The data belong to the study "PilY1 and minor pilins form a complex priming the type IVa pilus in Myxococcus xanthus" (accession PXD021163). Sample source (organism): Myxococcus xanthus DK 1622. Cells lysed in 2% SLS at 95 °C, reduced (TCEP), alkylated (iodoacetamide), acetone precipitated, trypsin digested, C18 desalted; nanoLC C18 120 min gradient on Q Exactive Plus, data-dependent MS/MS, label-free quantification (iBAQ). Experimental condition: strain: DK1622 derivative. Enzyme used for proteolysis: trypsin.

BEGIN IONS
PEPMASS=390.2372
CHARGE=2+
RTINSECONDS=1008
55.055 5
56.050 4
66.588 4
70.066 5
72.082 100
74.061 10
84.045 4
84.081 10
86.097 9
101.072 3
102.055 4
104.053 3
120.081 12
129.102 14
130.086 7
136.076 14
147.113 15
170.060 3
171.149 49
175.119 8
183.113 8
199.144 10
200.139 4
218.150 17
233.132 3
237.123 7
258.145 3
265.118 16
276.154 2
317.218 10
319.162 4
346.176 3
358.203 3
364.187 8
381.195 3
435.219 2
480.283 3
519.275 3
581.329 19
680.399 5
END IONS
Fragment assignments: 147.11 y1, 218.15 y2, 317.22 y3, 480.28 y4, 581.33 y5, 680.40 y6, 199.14 b2, 129.10 y1-H2O, 130.09 y1-NH3, 200.14 y2-H2O, 171.15 a2, 237.12 int(TY-CO), 265.12 int(TY), 346.18 int(VTY-H2O), 364.19 int(VTY), 72.08 V immonium, 74.06 T immonium, 84.08 K-NH3 immonium, 136.08 Y immonium
Assignment: VVTYVAK
Match confidence: 99%
PTMs: none | Molecular formula: C37H62N8O10 | Error: +1.2 ppm | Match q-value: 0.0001 | From protein: UDP-N-acetylmuramate:L-alanyl-gamma-D-glutamyl-meso-diaminopimelate ligase (mpl, Q1DB17) | Neutral mass: 778.460 Da